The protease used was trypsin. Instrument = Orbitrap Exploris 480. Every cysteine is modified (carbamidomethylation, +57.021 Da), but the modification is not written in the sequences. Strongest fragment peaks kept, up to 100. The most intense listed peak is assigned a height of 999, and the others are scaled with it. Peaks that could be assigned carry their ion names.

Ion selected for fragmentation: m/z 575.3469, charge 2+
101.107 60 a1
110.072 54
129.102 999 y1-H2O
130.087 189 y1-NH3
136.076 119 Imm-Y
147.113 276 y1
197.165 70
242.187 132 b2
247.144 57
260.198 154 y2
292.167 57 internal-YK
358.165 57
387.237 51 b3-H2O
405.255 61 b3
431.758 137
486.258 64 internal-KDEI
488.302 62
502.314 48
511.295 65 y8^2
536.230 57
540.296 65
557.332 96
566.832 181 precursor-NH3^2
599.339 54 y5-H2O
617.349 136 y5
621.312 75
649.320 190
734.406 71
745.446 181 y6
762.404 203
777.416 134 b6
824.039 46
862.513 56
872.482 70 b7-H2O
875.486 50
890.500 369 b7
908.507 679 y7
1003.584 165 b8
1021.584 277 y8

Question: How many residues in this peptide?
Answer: 9 residues long.

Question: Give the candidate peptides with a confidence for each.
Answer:
1. KLYKDEIIK - almost certain, 99%

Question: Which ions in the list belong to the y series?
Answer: y1, y2, y5, y6, y7 and y8.

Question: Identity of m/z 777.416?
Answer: Identity of m/z 777.416: b6 - the first 6 residues (KLYKDE), charge 1+.

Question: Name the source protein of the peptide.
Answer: Dihydrolipoyllysine-residue succinyltransferase component of 2-oxoglutarate dehydrogenase complex, mitochondrial (KGD2, P19262), residues 277 to 285.

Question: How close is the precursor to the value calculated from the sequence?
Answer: We calculate m/z 575.3475, so the error is -1.1 ppm.